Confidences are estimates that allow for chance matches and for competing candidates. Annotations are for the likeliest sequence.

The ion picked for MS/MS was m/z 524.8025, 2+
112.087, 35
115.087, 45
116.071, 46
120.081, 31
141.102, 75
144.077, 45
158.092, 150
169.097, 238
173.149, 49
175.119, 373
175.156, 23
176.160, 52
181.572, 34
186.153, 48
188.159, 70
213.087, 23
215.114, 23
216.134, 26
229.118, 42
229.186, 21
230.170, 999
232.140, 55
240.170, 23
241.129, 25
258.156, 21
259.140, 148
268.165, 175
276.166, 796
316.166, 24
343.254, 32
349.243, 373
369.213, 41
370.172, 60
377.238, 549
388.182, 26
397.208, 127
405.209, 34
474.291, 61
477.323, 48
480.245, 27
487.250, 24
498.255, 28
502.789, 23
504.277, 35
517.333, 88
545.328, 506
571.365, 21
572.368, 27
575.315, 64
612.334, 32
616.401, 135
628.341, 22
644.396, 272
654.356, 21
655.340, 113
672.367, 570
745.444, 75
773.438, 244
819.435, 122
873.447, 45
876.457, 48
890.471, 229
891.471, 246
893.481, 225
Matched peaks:
y1 +R 175.119
y2 +T 276.166
y3 +E 405.209
y4 +V 504.277
y5 +A 575.315
y6 +P 672.367
b1 +(tmt)-F 377.238
b2 +P 474.291
b3 +A 545.328
b4 +V 644.396
b5 +E 773.438
y1-NH3 158.092
y2-H2O 258.156
y2-NH3 259.140
y3-NH3 388.182
y4-NH3 487.250
y6-H2O 654.356
y6-NH3 655.340
a1 349.243
a3 517.333
a4 616.401
a5 745.444
internal PA-CO 141.102
internal PA 169.097
internal VE 229.118
internal PAV 268.165
internal PAVE 397.208
internal PAVET 498.255
immonium R-NH3 112.087
immonium F 120.081
tag ion 230.170
Candidate: (tmt)-FPAVETR
Confidence in the match: 0.99
Other contenders: none
Theoretical neutral mass: 1047.5916 Da
Error: -1.1 ppm
Bonds covered: 6 of 6
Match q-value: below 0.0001
Taxon: Mus musculus
Neutral mass: 1047.590 Da
Stretches of unproven order: none

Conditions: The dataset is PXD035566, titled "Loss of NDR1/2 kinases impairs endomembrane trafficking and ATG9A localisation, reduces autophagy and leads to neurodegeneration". The sample analysed here came from Mus musculus. Recorded for this sample: strain: C57BL/6J background; material: hippocampus; time: postnatal day 20; extract: total proteome (phospho-enrichment flow-through), high-pH reversed-phase fraction; tmt mix: 5 control and 5 Ndr1/2 double knockout hippocampi; fraction: high-pH fraction 4. Cleaved with trypsin. Tandem mass spectra were obtained on Orbitrap Eclipse by means of HCD fragmentation.